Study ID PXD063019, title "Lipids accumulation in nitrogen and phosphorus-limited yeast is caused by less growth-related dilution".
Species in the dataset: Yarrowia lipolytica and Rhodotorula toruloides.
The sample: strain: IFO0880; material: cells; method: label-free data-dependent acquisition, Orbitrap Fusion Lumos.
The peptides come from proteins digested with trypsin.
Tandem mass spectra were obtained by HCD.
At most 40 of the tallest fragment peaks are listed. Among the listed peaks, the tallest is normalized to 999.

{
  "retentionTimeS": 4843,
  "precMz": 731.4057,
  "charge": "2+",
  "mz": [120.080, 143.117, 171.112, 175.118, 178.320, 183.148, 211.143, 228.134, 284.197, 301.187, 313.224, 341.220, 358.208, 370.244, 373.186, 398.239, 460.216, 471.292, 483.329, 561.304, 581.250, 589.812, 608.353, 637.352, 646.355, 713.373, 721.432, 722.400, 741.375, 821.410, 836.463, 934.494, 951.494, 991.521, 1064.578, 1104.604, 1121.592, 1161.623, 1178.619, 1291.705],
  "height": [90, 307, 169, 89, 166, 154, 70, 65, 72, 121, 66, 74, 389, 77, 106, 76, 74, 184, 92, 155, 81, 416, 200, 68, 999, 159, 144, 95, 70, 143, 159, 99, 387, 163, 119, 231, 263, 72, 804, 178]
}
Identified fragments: 646.36 (y13 2+), 1178.62 (y12), 589.81 (y12 2+), 358.21 (y4), 951.49 (y9), 143.12 (a2), 1121.59 (y11), 1104.60 (b11), 608.35 (y6), 471.29 (y5), 1291.71 (y13), 171.11 (b2), 991.52 (b10), 836.46 (y8), 561.30 (y11 2+), 721.43 (y7), 301.19 (y3), 1064.58 (y10), 722.40 (precursor-H2O 2+), 370.24 (a5), 398.24 (b5), 341.22 (b4), 284.20 (b3), 1161.62 (b12), 741.38 (b8), 637.35 (y13-H2O 2+), 313.22 (a4), 228.13 (LGG internal)
Proposed sequence: GILGGLDDIHIGPGK
P(correct): 99%
Modifications: none
Chemical formula: C65H108N18O20
Calculated mass: 1460.7987 Da
Precursor mass error: -1.3 ppm
Share of listed intensity explained: 82%
Cleavages seen: 11 of 14
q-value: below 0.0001
Termini: one end was not made by the enzyme
Order taken from the database: G1-I2, P13-K15